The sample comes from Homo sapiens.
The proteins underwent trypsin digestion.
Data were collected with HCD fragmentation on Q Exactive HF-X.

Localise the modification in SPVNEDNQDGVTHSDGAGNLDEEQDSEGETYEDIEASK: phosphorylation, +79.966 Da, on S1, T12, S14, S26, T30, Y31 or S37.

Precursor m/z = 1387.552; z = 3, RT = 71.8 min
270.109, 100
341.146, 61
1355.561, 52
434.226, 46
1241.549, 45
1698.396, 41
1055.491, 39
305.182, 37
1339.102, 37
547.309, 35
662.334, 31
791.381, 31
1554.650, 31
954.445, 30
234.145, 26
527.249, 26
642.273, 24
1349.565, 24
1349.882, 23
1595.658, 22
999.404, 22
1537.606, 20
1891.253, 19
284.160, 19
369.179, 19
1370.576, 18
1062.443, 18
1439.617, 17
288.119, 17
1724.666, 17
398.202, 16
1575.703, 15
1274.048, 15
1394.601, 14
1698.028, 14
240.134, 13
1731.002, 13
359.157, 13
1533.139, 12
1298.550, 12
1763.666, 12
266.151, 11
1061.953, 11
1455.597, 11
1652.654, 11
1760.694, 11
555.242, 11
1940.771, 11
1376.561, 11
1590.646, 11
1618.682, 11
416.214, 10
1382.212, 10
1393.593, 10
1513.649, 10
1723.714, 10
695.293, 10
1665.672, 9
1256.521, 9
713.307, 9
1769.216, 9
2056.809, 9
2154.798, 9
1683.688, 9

Ion evidence (y9+ at 1055.491, y11+ at 1241.549 and y12+ at 1370.576) fits S26, not T30. Compatible with y8+ at 954.445, y9+ at 1055.491 and y11+ at 1241.549: S26. Not compatible: Y31. The fragment evidence, y4+ at 434.226, y9+ at 1055.491 and y11+ at 1241.549, agrees with S26 but not with S37. The answer is S26, corresponding to SPVNEDNQDGVTHSDGAGNLDEEQDS[Phospho]EGETYEDIEASK.

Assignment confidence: 0.99
Ions assigned: 234.145 y2+; 266.151 b3-H2O+; 270.109 int. GET-H2O; 284.160 b3+; 288.119 int. GET; 305.182 y3+; 398.202 b4+; 416.214 y4-H2O+; 434.226 y4+; 527.249 b5+; 547.309 y5+; 555.242 int. PVNED; 642.273 b6+; 662.334 y6+; 791.381 y7+; 954.445 y8+; 999.404 b9+; 1055.491 y9+; 1061.953 b21++; 1241.549 y11+; 1256.521 b12+; 1370.576 y12+; 1376.561 b13-NH3+; 1393.593 b13+; 1394.601 b13+ 13C; 1439.617 y13-H3PO4+; 1537.606 y13+; 1554.650 y14-H3PO4+; 1595.658 b15+; 1652.654 b16+; 1723.714 b17+; 1763.666 y15-NH3+; 1940.771 y17-H3PO4+